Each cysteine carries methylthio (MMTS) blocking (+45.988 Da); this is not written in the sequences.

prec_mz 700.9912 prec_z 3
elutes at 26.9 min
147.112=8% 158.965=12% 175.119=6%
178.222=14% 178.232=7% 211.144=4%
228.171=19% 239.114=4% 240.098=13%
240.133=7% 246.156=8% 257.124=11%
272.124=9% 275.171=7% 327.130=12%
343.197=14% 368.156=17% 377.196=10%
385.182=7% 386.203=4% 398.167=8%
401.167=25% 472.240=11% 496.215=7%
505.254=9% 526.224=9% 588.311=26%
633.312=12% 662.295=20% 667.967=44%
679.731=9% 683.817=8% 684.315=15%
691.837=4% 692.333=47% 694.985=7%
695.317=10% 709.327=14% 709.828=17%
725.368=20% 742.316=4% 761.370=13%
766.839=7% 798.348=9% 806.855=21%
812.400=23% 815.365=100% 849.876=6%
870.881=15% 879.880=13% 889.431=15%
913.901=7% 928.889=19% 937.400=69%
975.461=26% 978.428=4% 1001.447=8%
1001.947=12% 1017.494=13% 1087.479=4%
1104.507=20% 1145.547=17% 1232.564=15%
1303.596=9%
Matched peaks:
  147.112 y1 +K
  275.171 y2 +Q
  588.311 y5 +GQQ
  725.368 y6 +H
  812.400 y7 +S
  975.461 y8 +Y
  1104.507 y9 +E
  1232.564 y10 +Q
  1303.596 y11 +A
  709.327 y12^2+ +N
  766.839 y13^2+ +D
  815.365 y14^2+ +P
  879.880 y15^2+ +E
  937.400 y16^2+ +D
  1001.447 y17^2+ +K
  667.967 y17^3+
  228.171 b2 +VK
  343.197 b3 +D
  472.240 b4 +E
  684.315 b6 +PD
  849.876 b15^2+
  913.901 b16^2+ +Q
  386.203 y3-17
  1087.479 y9-17
  806.855 y14-17^2+
  870.881 y15-18^2+
  928.889 y16-17^2+
  211.144 b2-17
  694.985 prec-18^3+
  695.317 prec-17^3+
  257.124 int(QQ)
  327.130 int(PDN)
  385.182 int(QQQ)
  398.167 int(PDNA)
  526.224 int(PDNAQ)
  709.828 y12^2+ 13C
  1001.947 y17^2+ 13C
Candidate peptides: {"VKDEPDNAQEYSHGQQQK": "99%"}
Modifications: none | Monoisotopic mass: 2099.9508 Da | Cleavages seen: 16 of 17 | From protein: Zinc finger MYM-type protein 4 (Zmym4, A2A791) | Protein positions: 272-289 | Measured neutral mass: 2099.952 Da

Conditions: Organism: Mus musculus. Recorded for this sample: strain: TSGFP trophoblast stem cell line; material: trophoblast stem cells; genotype: Tbl1x-3xFlag overexpression; treatment: PD0325901; dose: 3 µM; extract: anti-FLAG co-immunoprecipitation of nuclear extract, on-bead digest; method: Orbitrap Fusion Lumos. The proteins had been digested by trypsin. Spectra were acquired by HCD fragmentation.